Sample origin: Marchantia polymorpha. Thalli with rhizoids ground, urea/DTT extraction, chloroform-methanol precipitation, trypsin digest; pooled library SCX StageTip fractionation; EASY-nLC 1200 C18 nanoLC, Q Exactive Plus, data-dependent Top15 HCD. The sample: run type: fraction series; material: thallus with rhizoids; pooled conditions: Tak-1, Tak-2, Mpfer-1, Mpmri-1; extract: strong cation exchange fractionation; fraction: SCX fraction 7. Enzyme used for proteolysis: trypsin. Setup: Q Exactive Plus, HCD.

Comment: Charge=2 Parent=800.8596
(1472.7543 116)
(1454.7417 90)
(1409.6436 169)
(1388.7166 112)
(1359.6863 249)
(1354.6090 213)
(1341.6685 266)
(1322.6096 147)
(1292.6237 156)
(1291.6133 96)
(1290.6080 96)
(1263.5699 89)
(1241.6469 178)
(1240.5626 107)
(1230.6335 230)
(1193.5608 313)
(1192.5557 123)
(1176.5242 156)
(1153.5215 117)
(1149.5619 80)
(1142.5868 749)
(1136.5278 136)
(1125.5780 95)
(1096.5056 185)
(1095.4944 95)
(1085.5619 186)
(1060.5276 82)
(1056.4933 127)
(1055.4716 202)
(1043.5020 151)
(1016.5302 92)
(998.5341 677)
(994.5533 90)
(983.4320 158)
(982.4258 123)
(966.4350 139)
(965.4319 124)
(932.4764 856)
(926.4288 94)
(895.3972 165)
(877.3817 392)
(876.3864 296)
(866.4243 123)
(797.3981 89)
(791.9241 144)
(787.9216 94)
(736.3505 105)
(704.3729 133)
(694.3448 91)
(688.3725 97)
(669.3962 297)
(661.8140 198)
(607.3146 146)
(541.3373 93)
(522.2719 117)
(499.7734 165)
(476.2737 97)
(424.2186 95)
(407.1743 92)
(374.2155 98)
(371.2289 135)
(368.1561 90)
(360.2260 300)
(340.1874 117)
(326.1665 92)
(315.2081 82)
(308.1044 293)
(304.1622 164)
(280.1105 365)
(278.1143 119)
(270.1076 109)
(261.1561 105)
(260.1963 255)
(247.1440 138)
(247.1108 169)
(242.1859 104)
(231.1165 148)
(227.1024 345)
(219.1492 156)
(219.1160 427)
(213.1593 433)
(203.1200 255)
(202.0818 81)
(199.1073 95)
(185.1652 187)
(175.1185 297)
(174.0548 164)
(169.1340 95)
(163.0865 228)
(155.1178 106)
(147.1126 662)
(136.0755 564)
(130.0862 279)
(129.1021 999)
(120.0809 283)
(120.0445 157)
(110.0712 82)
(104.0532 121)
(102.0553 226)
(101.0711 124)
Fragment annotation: 175.1185 (y1 +R), 522.2719 (y4 +SM[Oxidation]L), 866.4243 (y7 +AC[Carbamidomethyl]L), 1096.5056 (y9 +TE), 1153.5215 (y10 +G), 1240.5626 (y11 +S), 1354.6090 (y12 +N), 247.1108 (b2 +M[Oxidation]V), 1290.6080 (y12-CH4SO), 219.1160 (a2), 102.0553 (imm. E), 104.0532 (imm. M), 1291.6133 (y12-CH4SO isotope)
Likeliest peptide: M[Oxidation]VNSGTEAC[Carbamidomethyl]LSM[Oxidation]LR [probable]
PTMs: oxidation on M1, carbamidomethylation on C9 and oxidation on M12
Monoisotopic mass: 1599.7055 Da
Share of listed intensity explained: 12%
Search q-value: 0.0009
From protein: glutamate-1-semialdehyde 2,1-aminomutase (MARPO_0094s0038, A0A2R6WG96)
Position in protein: 168-181
Precursor neutral mass: 1599.705 Da
Likely co-fragmented peptide: IVFVGSPVNSQVAQR [z=2] - 213.1593 (b2), 360.2260 (b3), 374.2155 (y3), 688.3725 (y6), 998.5341 (y9), 1085.5619 (y10), 1142.5868 (y11), 1388.7166 (y13)